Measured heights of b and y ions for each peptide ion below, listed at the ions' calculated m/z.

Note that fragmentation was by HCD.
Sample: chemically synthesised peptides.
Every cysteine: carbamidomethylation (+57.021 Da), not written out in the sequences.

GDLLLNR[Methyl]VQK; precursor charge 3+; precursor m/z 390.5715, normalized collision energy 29
147.113 , 17 y1
173.056 , 18 b2
275.171 , 4 y2
286.140 , 12 b3
329.703 , 13 y5^2
374.240 , 3 y3
386.245 , 95 y6^2
442.787 , 100 y7^2
499.329 , 36 y8^2
512.301 , 5 b9^2
544.357 , 4 y4
658.399 , 42 y5
771.484 , 41 y6
884.568 , 8 y7

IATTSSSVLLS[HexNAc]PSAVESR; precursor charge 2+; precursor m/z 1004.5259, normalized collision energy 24
391.194 , 6 y3
745.384 , 100 y7
747.388 , 28 b8
860.472 , 50 b9
973.556 , 52 b10
1035.495 , 31 y8
1148.579 , 18 y9
1261.663 , 25 y10

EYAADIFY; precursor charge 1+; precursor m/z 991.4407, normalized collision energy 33
182.081 , 5 y1
293.113 , 92 b2
329.150 , 50 y2
364.150 , 71 b3
435.187 , 18 b4
550.214 , 100 b5
663.298 , 19 b6